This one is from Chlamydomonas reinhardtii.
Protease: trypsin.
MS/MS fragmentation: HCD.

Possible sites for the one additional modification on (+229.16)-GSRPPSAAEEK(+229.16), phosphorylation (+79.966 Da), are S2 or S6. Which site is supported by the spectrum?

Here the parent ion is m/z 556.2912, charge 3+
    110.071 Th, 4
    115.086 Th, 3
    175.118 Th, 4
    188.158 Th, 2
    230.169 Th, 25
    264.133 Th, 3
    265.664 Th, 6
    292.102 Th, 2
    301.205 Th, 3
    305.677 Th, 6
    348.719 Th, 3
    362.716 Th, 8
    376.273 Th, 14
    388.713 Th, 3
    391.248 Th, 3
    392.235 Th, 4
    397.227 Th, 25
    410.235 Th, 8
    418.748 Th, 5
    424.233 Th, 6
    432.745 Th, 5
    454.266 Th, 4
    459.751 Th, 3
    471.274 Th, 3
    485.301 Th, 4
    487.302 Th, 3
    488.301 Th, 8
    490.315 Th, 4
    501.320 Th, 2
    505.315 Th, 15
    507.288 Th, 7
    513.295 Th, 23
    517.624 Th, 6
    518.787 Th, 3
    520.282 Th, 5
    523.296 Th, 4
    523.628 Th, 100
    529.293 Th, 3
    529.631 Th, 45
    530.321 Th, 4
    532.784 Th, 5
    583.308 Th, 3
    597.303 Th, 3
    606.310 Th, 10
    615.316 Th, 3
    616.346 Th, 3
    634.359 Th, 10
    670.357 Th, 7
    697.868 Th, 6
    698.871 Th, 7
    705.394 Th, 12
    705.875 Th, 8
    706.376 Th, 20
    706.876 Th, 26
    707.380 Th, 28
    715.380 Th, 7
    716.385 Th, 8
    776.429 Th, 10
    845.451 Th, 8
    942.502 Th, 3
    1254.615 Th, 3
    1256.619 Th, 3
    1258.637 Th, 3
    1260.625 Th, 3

The modification is on S6: (+229.16)-GSRPPS(+79.97)AAEEK(+229.16). Fits S6, not S2: b3(2+) at 265.664, b5(2+) at 362.716 and b3 at 530.321.

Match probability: 99%
What each peak is:
ion	m/z
intact tag	230.17
b3(2+)	265.66
b4-NH3(2+)	305.68
b5(2+)	362.72
y1	376.27
b6-H3PO4(2+)	397.23
b7-H3PO4(2+)	432.75
y2-H2O	487.30
y2	505.32
b3-NH3	513.30
y8-H3PO4(2+)	520.28
parent-H3PO4(3+)	523.63
b3	530.32
b9-H3PO4(2+)	532.78
b10-H3PO4(2+)	597.30
y3-H2O	616.35
y3	634.36
y4	705.39
y5	776.43
y6-H3PO4	845.45
y7-H3PO4	942.50